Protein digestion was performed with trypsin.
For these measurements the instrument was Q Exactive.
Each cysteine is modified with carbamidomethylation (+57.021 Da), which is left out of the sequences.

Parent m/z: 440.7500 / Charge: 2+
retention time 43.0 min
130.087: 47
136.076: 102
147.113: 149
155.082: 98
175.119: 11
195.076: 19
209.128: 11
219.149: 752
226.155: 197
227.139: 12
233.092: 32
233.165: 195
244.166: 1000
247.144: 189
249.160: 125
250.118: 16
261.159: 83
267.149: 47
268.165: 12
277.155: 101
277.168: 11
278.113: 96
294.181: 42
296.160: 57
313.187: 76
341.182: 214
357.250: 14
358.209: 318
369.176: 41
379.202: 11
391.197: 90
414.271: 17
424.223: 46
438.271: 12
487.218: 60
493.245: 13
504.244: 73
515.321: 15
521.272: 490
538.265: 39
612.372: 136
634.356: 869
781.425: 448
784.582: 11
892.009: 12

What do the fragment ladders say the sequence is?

Given a precursor m/z of 440.7500 and a charge of 2+, the neutral mass equals 879.485 Da.

With water plus a proton (19.018) as the starting point, the y ladder from the C-terminus reads:
y1 147.113: +128.095 = K
y2 244.166: +97.053 = P
y3 358.209: +114.043 = N
y4 521.272: +163.063 = Y
y5 634.356: +113.084 = L/I
y6 781.425: +147.069 = F
Last y ion to whole peptide (MH+): 99.07 = V

The assignment is VFIYNPK, and calculation gives its mass as 879.485 Da. The steps do not tell L from I, so the letters chosen there are not shown by the ladders.

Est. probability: 99%
Peak labels:
130.087 y1-NH3+
136.076 immonium Y
147.113 y1+
219.149 a2+
226.155 y2-H2O+
227.139 y2-NH3+
233.165 int. FI-CO
244.166 y2+
247.144 b2+
249.160 int. IY-CO
250.118 int. YN-CO
261.159 int. FI
277.155 int. IY
278.113 int. YN
341.182 y3-NH3+
358.209 y3+
391.197 int. IYN
424.223 int. FIY
504.244 y4-NH3+
521.272 y4+
538.265 int. FIYN
634.356 y5+
781.425 y6+